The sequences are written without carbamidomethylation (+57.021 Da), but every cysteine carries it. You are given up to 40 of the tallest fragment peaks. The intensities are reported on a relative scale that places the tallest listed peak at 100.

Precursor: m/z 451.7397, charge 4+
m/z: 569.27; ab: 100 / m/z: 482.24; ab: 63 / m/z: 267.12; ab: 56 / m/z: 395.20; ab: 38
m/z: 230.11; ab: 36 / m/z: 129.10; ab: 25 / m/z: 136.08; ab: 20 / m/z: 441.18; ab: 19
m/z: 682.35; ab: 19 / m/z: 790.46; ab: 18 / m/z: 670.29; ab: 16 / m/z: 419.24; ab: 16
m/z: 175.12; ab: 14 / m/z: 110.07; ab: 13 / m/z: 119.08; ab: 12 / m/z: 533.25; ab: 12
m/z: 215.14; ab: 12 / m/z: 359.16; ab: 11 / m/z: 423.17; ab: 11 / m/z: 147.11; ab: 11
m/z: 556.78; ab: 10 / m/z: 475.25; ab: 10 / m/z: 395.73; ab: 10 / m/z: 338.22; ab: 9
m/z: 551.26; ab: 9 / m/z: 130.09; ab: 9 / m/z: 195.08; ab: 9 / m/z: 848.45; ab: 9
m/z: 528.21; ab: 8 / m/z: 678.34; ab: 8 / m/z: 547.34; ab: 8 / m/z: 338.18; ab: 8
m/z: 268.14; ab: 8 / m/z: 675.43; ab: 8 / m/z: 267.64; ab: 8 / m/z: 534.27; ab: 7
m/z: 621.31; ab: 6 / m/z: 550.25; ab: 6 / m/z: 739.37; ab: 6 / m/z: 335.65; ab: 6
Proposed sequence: no confident match

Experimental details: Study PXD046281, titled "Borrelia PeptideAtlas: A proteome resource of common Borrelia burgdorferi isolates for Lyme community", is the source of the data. Origin (species): Borreliella burgdorferi. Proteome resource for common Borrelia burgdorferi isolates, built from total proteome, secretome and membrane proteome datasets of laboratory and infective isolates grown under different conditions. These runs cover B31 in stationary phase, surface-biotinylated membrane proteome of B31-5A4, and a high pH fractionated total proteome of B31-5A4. Sample details: run type: fraction series; strain: B31-5A4; extract: total proteome, high pH reversed-phase fractionation; fraction: fraction 2.